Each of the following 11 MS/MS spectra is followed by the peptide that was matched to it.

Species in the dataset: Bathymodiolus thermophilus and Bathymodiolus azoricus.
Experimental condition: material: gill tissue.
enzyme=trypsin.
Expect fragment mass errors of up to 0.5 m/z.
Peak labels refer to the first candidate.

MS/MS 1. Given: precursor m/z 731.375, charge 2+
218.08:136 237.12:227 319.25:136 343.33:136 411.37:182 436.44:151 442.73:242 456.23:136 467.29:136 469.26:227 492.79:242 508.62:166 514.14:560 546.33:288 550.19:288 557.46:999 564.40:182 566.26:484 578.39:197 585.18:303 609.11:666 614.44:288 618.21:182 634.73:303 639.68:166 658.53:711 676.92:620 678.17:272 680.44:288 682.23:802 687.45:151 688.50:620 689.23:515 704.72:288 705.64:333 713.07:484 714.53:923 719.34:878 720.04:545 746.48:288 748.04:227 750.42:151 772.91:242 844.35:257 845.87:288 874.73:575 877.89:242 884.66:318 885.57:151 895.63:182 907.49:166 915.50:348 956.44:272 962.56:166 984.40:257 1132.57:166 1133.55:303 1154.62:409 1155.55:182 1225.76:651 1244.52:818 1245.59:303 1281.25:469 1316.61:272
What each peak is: 218.08 [y2], 237.12 [b2], 436.44 [b4], 442.73 [y8++], 514.14 [y10++], 566.26 [b11++], 578.39 [b6], 618.21 [y6], 658.53 [b13++], 682.23 [y13++], 687.45 [a7], 844.35 [b8], 884.66 [y8], 885.57 [y8 isotope], 915.50 [b9], 984.40 [b10-H2O], 1154.62 [y11], 1155.55 [y11 isotope], 1225.76 [y12], 1244.52 [b12], 1245.59 [b12 isotope]
Sequence: VHAQAAHEASEIAK
Match probability: 99%
Share of listed intensity explained: 34%
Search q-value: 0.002
Stretches of unproven order: H7-E8, S10-E11

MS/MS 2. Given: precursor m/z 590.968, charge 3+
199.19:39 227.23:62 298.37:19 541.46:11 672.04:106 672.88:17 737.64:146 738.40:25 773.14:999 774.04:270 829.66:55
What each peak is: 199.19 [a2], 227.23 [b2], 672.04 [y11++], 737.64 [y12++], 773.14 [y13++], 829.66 [y14++]
Sequence: LLAMFNFPFKDKENG
Match probability: 90%
Share of listed intensity explained: 80%
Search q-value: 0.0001
Stretches of unproven order: F5-G15

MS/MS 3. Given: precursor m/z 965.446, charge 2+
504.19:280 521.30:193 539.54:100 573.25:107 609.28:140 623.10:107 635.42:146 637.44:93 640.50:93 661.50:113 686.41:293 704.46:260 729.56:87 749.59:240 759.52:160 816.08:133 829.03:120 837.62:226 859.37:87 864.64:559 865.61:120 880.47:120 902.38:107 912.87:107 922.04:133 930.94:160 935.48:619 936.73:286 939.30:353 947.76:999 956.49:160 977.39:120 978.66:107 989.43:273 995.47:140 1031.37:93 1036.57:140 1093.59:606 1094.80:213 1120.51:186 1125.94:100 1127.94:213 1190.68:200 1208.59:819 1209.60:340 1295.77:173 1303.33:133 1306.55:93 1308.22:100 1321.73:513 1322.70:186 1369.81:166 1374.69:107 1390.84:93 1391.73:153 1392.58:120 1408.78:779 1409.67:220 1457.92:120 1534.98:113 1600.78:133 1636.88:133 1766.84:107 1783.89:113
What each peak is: 504.19 [b5-H2O], 521.30 [y4], 609.28 [b6], 635.42 [y5], 661.50 [y12++], 704.46 [b7-H2O], 749.59 [y6], 829.03 [y15++], 837.62 [b8], 864.64 [y7], 865.61 [y7 isotope], 935.48 [y8], 956.49 [precursor-H2O++], 977.39 [b10-H2O], 995.47 [b10], 1036.57 [y9], 1093.59 [y10], 1190.68 [y11-H2O], 1208.59 [y11], 1209.60 [y11 isotope], 1295.77 [b13], 1321.73 [y12], 1322.70 [y12 isotope], 1390.84 [y13-H2O], 1391.73 [b14-H2O or y13-NH3], 1408.78 [y13], 1636.88 [b16], 1766.84 [b17-NH3], 1783.89 [b17]
Sequence: DGTTFSLDGTADNNNLFK
Match probability: 99%
Share of listed intensity explained: 56%
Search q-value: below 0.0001
Stretches of unproven order: D1-T3, T4-F5, N15-L16

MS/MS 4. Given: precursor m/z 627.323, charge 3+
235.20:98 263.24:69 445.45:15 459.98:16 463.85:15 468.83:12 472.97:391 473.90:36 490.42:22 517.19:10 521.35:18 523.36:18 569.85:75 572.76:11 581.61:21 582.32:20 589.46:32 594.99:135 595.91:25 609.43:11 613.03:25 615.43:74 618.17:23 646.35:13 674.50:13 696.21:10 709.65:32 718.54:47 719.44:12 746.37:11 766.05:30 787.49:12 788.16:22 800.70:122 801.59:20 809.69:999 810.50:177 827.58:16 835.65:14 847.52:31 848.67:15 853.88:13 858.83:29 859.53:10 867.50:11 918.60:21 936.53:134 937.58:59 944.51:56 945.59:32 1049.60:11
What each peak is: 235.20 [a2], 263.24 [b2], 472.97 [y8++], 490.42 [y4], 589.46 [y5], 709.65 [y12++], 718.54 [y6], 719.44 [y6 isotope], 766.05 [y13++], 800.70 [y14-H2O++], 809.69 [y14++], 847.52 [y7], 848.67 [y7 isotope], 918.60 [b8-H2O], 936.53 [b8], 937.58 [b8 isotope], 944.51 [y8], 945.59 [y8 isotope]
Sequence: YVSLKEDTPEEVTLEK
Match probability: 99%
Share of listed intensity explained: 70%
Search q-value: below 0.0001
Stretches of unproven order: Y1-V2, K5-T8, T13-K16

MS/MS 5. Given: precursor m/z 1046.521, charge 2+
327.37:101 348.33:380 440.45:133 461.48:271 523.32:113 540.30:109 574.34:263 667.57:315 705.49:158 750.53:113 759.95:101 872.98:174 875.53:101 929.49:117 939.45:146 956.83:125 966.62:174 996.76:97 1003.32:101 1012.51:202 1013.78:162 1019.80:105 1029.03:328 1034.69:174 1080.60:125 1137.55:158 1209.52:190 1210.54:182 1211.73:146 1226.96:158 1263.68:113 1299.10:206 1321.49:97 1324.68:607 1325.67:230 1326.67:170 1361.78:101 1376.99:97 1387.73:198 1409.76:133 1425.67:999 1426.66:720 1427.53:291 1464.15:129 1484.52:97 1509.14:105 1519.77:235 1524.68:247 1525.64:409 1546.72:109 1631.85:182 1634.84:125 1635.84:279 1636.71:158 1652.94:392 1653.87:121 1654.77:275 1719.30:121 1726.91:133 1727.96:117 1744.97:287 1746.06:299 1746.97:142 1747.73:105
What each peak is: 327.37 [b4], 348.33 [y3], 440.45 [b5], 461.48 [y4], 540.30 [a6], 574.34 [y5], 667.57 [b7], 705.49 [y6], 750.53 [b8-H2O], 1012.51 [b10], 1080.60 [y9], 1209.52 [y10], 1210.54 [y10 isotope], 1324.68 [y11], 1325.67 [y11 isotope], 1387.73 [b13], 1425.67 [y12], 1426.66 [y12 isotope], 1524.68 [y13], 1631.85 [b15], 1634.84 [y14-H2O], 1635.84 [y14-NH3], 1636.71 [y14-NH3 isotope], 1652.94 [y14], 1653.87 [y14 isotope], 1726.91 [b16-H2O], 1727.96 [b16-H2O isotope], 1744.97 [b16], 1746.06 [b16 isotope]
Sequence: VVGAIQVTDEDEMMLISNK
Match probability: 99%
Share of listed intensity explained: 59%
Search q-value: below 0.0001
Stretches of unproven order: V1-A4, D11-M13, S17-K19

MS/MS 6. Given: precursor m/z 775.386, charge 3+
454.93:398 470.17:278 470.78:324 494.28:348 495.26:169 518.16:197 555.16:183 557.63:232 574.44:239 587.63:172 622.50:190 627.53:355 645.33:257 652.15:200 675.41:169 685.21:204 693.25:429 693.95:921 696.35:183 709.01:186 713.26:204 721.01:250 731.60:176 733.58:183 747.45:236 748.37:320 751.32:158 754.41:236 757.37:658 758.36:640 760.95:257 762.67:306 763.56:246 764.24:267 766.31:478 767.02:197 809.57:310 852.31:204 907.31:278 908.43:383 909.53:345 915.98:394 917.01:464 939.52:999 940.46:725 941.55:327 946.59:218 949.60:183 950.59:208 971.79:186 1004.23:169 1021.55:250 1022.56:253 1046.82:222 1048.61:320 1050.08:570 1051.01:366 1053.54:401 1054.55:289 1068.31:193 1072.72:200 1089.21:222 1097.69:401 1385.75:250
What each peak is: 454.93 [b8++], 494.28 [y4], 555.16 [b10++], 627.53 [b11-H2O++], 693.25 [b12++], 696.35 [b6], 709.01 [y12++], 809.57 [b7], 908.43 [b8], 915.98 [b16++], 939.52 [y8], 940.46 [y8 isotope], 950.59 [b17-H2O++], 1021.55 [b9], 1053.54 [y9], 1054.55 [y9 isotope], 1385.75 [b12]
Sequence: AHPDFQLVISYNPGYQSLM(+15.99)K
Match probability: 99%
Share of listed intensity explained: 32%
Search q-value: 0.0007
Stretches of unproven order: A1-Q6, P13-Q16, S17-K20

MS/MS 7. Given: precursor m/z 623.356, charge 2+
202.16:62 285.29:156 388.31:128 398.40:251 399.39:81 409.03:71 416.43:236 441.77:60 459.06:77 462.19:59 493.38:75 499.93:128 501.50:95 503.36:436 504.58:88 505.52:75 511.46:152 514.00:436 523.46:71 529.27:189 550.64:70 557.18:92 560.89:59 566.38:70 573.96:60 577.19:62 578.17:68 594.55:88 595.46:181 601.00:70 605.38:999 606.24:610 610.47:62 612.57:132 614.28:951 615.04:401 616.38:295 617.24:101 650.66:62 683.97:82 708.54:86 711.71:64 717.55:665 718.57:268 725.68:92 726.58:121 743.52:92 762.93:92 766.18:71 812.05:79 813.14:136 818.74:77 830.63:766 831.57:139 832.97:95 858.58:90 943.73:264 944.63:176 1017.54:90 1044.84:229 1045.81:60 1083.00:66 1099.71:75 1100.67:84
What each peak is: 202.16 [b2], 285.29 [b3-H2O], 388.31 [y3 or a4], 398.40 [b4-H2O], 416.43 [b4], 503.36 [y4], 511.46 [b5-H2O], 514.00 [y9-H2O++], 529.27 [b5], 566.38 [y10++], 612.57 [b6-H2O], 614.28 [precursor-H2O++], 616.38 [y5], 617.24 [y5 isotope], 717.55 [y6], 718.57 [y6 isotope], 725.68 [b7-H2O], 726.58 [b7-NH3], 743.52 [b7], 830.63 [y7], 831.57 [y7 isotope], 858.58 [b8], 943.73 [y8], 944.63 [y8 isotope], 1044.84 [y9], 1045.81 [y9 isotope], 1099.71 [b10]
Sequence: NSTLLTLDQIK
Match probability: 99%
Share of listed intensity explained: 58%
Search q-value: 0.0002
Stretches of unproven order: Q9-I10

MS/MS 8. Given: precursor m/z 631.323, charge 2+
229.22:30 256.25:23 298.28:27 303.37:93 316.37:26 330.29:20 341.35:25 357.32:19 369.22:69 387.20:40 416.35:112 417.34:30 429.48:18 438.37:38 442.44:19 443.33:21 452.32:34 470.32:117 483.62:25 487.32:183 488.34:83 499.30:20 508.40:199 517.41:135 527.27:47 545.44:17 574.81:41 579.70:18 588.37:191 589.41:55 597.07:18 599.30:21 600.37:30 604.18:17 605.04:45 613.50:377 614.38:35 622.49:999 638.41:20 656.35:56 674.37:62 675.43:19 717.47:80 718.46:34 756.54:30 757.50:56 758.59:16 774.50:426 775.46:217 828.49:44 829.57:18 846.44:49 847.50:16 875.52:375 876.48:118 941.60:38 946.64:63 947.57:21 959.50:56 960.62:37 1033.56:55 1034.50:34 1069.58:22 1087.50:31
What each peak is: 229.22 [b2], 298.28 [b3-H2O], 303.37 [y2], 369.22 [b4-H2O], 387.20 [b4], 416.35 [y3], 417.34 [y3 isotope], 438.37 [y8++], 470.32 [b5-H2O or y4-NH3], 487.32 [y4], 488.34 [b5], 508.40 [y10-H2O++], 517.41 [y10++ or a6], 527.27 [b6-H2O], 574.81 [y11++], 588.37 [y5], 589.41 [y5 isotope], 622.49 [precursor-H2O++], 656.35 [b7-H2O], 674.37 [b7], 675.43 [b7 isotope], 717.47 [y6], 718.46 [y6 isotope], 756.54 [y7-H2O], 774.50 [y7], 775.46 [b8], 828.49 [b9-H2O], 829.57 [b9-H2O isotope], 846.44 [b9], 847.50 [b9 isotope], 875.52 [y8], 876.48 [y8 isotope], 941.60 [b10-H2O], 946.64 [y9], 947.57 [y9 isotope], 959.50 [b10], 960.62 [b10 isotope], 1033.56 [y10], 1034.50 [y10 isotope], 1069.58 [b11-H2O], 1087.50 [b11]
Sequence: LDSATGETAIQR
Match probability: 99%
Share of listed intensity explained: 83%
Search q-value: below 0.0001
Stretches of unproven order: none

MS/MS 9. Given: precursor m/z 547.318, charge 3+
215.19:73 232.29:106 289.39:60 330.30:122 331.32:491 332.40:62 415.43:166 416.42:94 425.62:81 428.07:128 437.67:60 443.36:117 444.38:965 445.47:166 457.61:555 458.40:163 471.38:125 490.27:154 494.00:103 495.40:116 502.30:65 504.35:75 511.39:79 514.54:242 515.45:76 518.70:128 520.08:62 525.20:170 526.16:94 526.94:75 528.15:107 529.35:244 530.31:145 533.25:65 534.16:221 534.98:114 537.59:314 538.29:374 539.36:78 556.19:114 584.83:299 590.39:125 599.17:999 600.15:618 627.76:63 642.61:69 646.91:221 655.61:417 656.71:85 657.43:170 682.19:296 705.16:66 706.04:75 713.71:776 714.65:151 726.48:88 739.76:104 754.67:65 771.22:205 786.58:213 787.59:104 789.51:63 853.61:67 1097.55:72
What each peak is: 232.29 [y2], 330.30 [b3], 331.32 [y3], 428.07 [b8++], 443.36 [b4], 444.38 [y4], 445.47 [y4 isotope], 457.61 [y8++], 514.54 [y9++ or y14+++], 538.29 [b5-H2O], 539.36 [b5-H2O isotope], 556.19 [b5], 599.17 [b11++], 655.61 [b12++], 657.43 [y6], 713.71 [y13++], 726.48 [b7], 771.22 [y14++], 786.58 [y7], 787.59 [y7 isotope], 1097.55 [b10]
Sequence: VDDLLGLKENVIVGR
Match probability: 99%
Share of listed intensity explained: 53%
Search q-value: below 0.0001
Stretches of unproven order: G6-L7, G14-R15

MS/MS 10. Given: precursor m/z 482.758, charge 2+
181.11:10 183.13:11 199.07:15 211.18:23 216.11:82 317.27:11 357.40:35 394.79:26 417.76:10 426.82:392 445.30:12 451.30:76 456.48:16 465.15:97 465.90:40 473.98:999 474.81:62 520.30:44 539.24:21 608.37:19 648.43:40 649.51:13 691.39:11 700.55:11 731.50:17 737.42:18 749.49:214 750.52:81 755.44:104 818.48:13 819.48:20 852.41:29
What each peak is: 216.11 [b2], 357.40 [y3], 445.30 [b4], 473.98 [precursor-H2O++], 520.30 [y4], 608.37 [b5], 648.43 [y5], 649.51 [y5 isotope], 749.49 [y6], 750.52 [y6 isotope], 818.48 [b7]
Sequence: SQTQYPLK
Match probability: 99%
Share of listed intensity explained: 60%
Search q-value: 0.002
Stretches of unproven order: S1-Q2, P6-L7

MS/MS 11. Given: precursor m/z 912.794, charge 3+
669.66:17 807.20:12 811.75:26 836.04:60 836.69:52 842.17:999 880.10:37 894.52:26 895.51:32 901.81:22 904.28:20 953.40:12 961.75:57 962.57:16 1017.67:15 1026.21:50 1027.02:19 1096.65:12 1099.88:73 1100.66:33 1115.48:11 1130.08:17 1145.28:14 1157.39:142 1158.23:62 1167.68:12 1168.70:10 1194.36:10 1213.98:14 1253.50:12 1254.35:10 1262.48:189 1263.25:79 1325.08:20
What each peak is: 842.17 [y24+++], 880.10 [y25+++], 894.52 [y8-NH3], 895.51 [y18-H2O++], 1026.21 [y20++], 1099.88 [y21++], 1157.39 [y22++], 1262.48 [y24++]
Sequence: VNPIDFENGEGNLGIANALNTHLADK
Match probability: 90%
Share of listed intensity explained: 71%
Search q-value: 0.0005
Stretches of unproven order: P3-I4, E7-K26